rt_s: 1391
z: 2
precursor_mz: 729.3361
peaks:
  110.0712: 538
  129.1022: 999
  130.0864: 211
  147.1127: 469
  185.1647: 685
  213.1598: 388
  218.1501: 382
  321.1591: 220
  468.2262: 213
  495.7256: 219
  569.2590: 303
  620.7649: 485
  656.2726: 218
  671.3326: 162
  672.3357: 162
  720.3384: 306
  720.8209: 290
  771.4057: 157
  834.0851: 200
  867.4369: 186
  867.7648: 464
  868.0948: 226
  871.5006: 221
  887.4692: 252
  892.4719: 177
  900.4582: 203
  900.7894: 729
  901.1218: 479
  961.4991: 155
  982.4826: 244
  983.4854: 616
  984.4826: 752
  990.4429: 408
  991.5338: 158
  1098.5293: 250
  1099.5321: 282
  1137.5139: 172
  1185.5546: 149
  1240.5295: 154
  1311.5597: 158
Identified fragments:
y1	147.1127
y2	218.1501
y3	321.1591
y4	468.2262
b8	990.4429
b8^2+	495.7256
b9	1137.5139
b9^2+	569.2590
b10	1240.5295
b10^2+	620.7649
b11	1311.5597
y1-H2O	129.1022
y1-NH3	130.0864
precursor-NH3^2+	720.8209
immonium H	110.0712
Matches:
1. HFSRDFAEFCAK, very likely
Modified residues: none
Calculated monoisotopic mass: 1456.6558 Da
Bonds covered: 4 of 11
Taxon: Akkermansia muciniphila
Observed mass: 1456.658 Da
Stretches of unproven order: H1-E8

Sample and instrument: The sample was taken from Akkermansia muciniphila ATCC BAA-835. The sample: strain: MucT (ATCC BAA-835); material: cells; medium: basal medium; treatment: vehicle control; time: 21 h. Enzyme: trypsin. These are HCD spectra acquired on Orbitrap Exploris 480.